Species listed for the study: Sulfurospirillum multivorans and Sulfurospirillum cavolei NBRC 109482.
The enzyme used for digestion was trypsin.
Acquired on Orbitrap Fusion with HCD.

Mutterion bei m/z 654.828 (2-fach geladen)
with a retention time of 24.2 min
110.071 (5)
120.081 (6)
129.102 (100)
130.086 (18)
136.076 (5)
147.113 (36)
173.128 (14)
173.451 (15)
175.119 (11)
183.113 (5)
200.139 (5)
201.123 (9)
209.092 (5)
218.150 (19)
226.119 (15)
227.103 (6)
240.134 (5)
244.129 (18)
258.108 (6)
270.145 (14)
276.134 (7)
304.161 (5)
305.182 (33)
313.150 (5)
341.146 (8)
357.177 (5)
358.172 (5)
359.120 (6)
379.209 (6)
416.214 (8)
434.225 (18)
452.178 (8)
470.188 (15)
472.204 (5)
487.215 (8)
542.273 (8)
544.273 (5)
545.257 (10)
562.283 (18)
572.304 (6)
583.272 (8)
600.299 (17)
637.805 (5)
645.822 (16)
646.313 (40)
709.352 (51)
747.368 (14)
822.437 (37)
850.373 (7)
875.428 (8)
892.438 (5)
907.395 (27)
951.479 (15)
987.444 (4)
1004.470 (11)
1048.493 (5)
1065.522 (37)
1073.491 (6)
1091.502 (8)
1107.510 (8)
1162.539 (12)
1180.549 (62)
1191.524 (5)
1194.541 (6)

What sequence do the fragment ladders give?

Precursor (2+) at m/z 654.828: neutral mass 1307.641 Da.

y ladder, read from the C-terminal end, beginning with water plus a proton (19.018):
y1 147.113: +128.095 = K
y2 218.150: +71.037 = A
y3 305.182: +87.032 = S
y4 434.225: +129.043 = E
y5 562.283: +128.058 = Q
y6 709.352: +147.069 = F
y7 822.437: +113.085 = L/I
y8 951.479: +129.042 = E
y9 1065.522: +114.043 = N
y10 1180.549: +115.027 = D
The gap from the last y ion to the whole peptide (MH+) is 128.10, which corresponds to K

b ions, from the N-terminus, starting at a proton (1.007):
b2 244.129: +243.122 = possibly D + K, or R + S (order not shown)
b3 358.172: +114.043 = N
b4 487.215: +129.043 = E
b5 600.299: +113.084 = L/I
b6 747.368: +147.069 = F
b7 875.428: +128.060 = Q
b8 1004.470: +129.042 = E
b9 1091.502: +87.032 = S
b10 1162.539: +71.037 = A
From the last b ion to the whole peptide (MH+, less water): 128.10 = K

We match the spectrum to KDNELFQESAK, calculated mass 1307.636 Da. The ladders do not distinguish L from I.

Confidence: 0.99
Fragment annotation: 147.11 (y1), 218.15 (y2), 305.18 (y3), 434.23 (y4), 562.28 (y5), 709.35 (y6), 822.44 (y7), 951.48 (y8), 1065.52 (y9), 1180.55 (y10), 244.13 (b2), 358.17 (b3), 487.22 (b4), 600.30 (b5), 747.37 (b6), 875.43 (b7), 1004.47 (b8), 1091.50 (b9), 1162.54 (b10), 129.10 (y1-H2O), 130.09 (y1-NH3), 200.14 (y2-H2O), 201.12 (y2-NH3), 416.21 (y4-H2O), 544.27 (y5-H2O), 545.26 (y5-NH3), 1048.49 (y9-NH3), 226.12 (b2-H2O), 227.10 (b2-NH3), 341.15 (b3-NH3), 470.19 (b4-NH3), 583.27 (b5-NH3), 987.44 (b8-NH3), 1073.49 (b9-H2O), 572.30 (a5), 645.82 (precursor-H2O^2+), 646.31 (precursor-NH3^2+), 258.11 (QE internal), 276.13 (FQ internal), 357.18 (NEL internal), 359.12 (DNE internal), 472.20 (DNEL internal), 120.08 (immonium F)